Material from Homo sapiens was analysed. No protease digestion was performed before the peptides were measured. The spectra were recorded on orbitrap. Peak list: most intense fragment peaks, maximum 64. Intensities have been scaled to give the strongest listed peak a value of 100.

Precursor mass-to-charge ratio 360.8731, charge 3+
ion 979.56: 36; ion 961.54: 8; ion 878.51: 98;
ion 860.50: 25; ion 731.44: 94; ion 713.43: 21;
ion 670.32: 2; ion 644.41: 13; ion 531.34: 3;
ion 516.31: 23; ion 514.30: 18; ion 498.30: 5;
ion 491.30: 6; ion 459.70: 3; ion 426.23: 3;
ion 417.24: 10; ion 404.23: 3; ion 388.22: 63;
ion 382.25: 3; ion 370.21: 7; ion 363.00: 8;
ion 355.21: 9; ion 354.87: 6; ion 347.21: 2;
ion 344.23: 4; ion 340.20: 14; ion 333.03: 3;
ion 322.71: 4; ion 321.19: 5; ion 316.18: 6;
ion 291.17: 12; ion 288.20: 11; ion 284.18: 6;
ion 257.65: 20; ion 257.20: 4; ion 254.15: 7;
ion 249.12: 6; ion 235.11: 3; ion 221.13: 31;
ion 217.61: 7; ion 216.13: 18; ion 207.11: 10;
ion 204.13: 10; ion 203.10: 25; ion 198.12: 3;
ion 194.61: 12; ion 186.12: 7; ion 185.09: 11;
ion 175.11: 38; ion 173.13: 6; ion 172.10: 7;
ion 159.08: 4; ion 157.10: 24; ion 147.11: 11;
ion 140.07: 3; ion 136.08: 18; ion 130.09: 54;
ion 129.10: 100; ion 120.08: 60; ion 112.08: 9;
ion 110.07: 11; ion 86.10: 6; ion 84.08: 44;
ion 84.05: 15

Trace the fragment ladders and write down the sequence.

At charge 3+, a precursor m/z of 360.8731 gives a neutral mass of 1079.597 Da.

Starting from water plus a proton (19.018), the y series reads from the C-terminus:
y1 147.11: +128.09 = K
y2 204.13: +57.02 = G
y3 291.17: +87.04 = S
y4 388.22: +97.05 = P
y5 516.31: +128.09 = K
y6 644.41: +128.10 = K
y7 731.44: +87.03 = S
y8 878.51: +147.07 = F
y9 979.56: +101.05 = T
Remaining mass between the last y ion and MH+: 101.04 = T

Peptide: TTFSKKPSGK | calculated mass: 1079.598 Da.

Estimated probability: 99%
Peak assignments: 147.11 [y1] | 204.13 [y2] | 291.17 [y3] | 388.22 [y4] | 194.61 [y4++] | 516.31 [y5] | 644.41 [y6] | 322.71 [y6++] | 731.44 [y7] | 878.51 [y8] | 979.56 [y9] | 203.10 [b2] | 347.21 [b6++] | 129.10 [y1-H2O] | 130.09 [y1-NH3] | 186.12 [y2-H2O] | 370.21 [y4-H2O] | 498.30 [y5-H2O] | 713.43 [y7-H2O] | 860.50 [y8-H2O] | 961.54 [y9-H2O] | 185.09 [b2-H2O] | 175.11 [a2] | 354.87 [p-H2O+++] | 198.12 [internal SK-H2O] | 207.11 [internal FS-CO] | 216.13 [internal SK] | 221.13 [internal TF-CO] | 235.11 [internal FS] | 249.12 [internal TF] | 257.20 [internal KK] | 344.23 [internal SKK] | 491.30 [internal FSKK] | 84.08 [imm. K-NH3] | 120.08 [imm. F]